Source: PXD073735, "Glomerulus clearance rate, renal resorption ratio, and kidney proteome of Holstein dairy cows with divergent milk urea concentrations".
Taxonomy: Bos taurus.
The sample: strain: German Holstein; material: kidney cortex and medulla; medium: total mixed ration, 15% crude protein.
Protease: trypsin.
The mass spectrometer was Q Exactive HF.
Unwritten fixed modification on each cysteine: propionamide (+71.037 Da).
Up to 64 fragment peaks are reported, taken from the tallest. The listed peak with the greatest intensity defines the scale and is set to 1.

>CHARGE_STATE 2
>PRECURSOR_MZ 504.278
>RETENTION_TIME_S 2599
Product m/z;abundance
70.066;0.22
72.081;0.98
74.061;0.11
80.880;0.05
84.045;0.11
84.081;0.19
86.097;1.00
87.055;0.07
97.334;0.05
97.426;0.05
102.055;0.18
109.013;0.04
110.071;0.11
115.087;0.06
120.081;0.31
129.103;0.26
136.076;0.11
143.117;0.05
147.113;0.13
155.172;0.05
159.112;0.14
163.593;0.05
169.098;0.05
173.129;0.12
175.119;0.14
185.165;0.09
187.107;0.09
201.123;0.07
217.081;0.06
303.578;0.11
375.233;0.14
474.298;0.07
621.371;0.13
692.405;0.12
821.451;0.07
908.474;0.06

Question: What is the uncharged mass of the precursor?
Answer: The value is 1006.541 Da, the product of (m/z − 1.00728) and 2.

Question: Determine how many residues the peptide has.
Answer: 9 amino acid residues.

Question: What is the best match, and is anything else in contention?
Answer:
- VSEAFVSIR (99%)

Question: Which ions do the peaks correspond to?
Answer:
72.081 → imm V
84.045 → imm E-18
86.097 → imm L/I
102.055 → imm E
120.081 → imm F
159.112 → a2
169.098 → b2-18
173.129 → internal SI-28
175.119 → y1
187.107 → b2
201.123 → internal SI
217.081 → internal SE
375.233 → y3
474.298 → y4
621.371 → y5
692.405 → y6
821.451 → y7
908.474 → y8

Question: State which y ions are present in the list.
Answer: y1, y3, y4, y5, y6, y7 and y8.

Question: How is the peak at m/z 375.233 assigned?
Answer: Peak m/z 375.233 -> y3: the last 3 residues (SIR), charge 1+.

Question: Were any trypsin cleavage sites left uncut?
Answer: Zero missed sites.